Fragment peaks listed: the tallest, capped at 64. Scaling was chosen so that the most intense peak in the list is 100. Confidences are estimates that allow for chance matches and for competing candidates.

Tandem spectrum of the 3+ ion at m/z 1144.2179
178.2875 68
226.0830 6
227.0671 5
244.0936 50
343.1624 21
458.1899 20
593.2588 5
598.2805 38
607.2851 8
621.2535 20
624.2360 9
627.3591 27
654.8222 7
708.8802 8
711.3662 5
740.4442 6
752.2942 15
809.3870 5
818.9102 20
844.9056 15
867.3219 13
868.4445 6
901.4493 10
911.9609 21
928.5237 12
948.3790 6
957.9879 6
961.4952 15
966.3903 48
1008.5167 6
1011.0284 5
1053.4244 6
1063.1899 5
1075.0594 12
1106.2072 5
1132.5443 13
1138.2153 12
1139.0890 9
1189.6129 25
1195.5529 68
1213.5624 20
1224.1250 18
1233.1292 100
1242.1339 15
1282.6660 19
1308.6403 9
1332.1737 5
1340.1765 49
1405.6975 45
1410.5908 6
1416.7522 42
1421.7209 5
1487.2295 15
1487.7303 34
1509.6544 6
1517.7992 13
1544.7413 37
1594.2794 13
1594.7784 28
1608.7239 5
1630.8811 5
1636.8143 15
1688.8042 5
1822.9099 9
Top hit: unassigned
Measured neutral mass: 3429.632 Da

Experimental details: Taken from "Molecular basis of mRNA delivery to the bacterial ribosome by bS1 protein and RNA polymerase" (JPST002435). The specimen is from Escherichia coli. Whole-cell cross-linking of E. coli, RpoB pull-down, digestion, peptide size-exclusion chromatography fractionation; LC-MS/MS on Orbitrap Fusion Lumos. Digestion was done with trypsin. Spectra were acquired by HCD fragmentation; the instrument was Orbitrap Fusion Lumos.